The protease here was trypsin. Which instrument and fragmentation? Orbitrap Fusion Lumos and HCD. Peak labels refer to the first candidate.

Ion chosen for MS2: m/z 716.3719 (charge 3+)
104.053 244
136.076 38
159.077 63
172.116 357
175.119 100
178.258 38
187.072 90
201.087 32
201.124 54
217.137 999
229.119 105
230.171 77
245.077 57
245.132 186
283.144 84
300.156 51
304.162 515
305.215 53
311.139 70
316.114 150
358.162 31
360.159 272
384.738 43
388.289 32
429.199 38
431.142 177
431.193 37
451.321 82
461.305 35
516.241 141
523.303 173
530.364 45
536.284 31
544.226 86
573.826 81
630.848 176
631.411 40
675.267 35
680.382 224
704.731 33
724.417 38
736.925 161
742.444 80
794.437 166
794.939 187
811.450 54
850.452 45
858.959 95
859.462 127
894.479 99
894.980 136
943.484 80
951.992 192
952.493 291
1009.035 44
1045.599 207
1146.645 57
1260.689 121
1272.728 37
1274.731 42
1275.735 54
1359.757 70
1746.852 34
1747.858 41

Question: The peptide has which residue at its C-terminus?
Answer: Arginine, i.e. R.

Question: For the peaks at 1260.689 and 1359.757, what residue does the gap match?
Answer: Gap of 99.068 observed, consistent with residue mass 99.068 for valine (V).

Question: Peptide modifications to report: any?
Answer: Yes, it is modified: a TMTpro tag on K12.

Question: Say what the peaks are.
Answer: imm. M = 104.053 | internal-DA-CO = 159.077 | y1 = 175.119 | internal-DA = 187.072 | internal-AE = 201.087 | internal-LD-CO = 201.124 | a2 = 217.137 | internal-LD = 229.119 | internal-ED = 245.077 | b2 = 245.132 | internal-LDA = 300.156 | y2 = 304.162 | tag ion = 305.215 | internal-DAE = 316.114 | internal-EDI = 358.162 | b3 = 360.159 | internal-LDAE = 429.199 | internal-DAED = 431.142 | b4 = 431.193 | y4 = 516.241 | y6(2+) = 523.303 | internal-PK[+304.2071] = 530.364 | y7(2+) = 573.826 | y8(2+) = 630.848 | internal-TPK[+304.2071] = 631.411 | b6 = 675.267 | y9(2+) = 680.382 | y10(2+) = 736.925 | internal-PK[+304.2071]PD = 742.444 | y11(2+) = 794.437 | y11(2+) 13C = 794.939 | y12-NH3(2+) = 850.452 | y12(2+) = 858.959 | y12(2+) 13C = 859.462 | y13(2+) = 894.479 | y13(2+) 13C = 894.980 | y14-NH3(2+) = 943.484 | y14(2+) = 951.992 | y14(2+) 13C = 952.493 | y6 = 1045.599 | y7 = 1146.645 | y8 = 1260.689 | y9 = 1359.757

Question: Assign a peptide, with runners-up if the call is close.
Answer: MLDAEDIVNTPK[+304.2071]PDER, probability 99%

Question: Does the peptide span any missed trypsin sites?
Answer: No site was missed.

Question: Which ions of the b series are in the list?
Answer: b2, b3, b4 and b6.

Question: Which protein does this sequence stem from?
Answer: Alpha-actinin-2 (Actn2, Q9JI91), residues 228 to 243.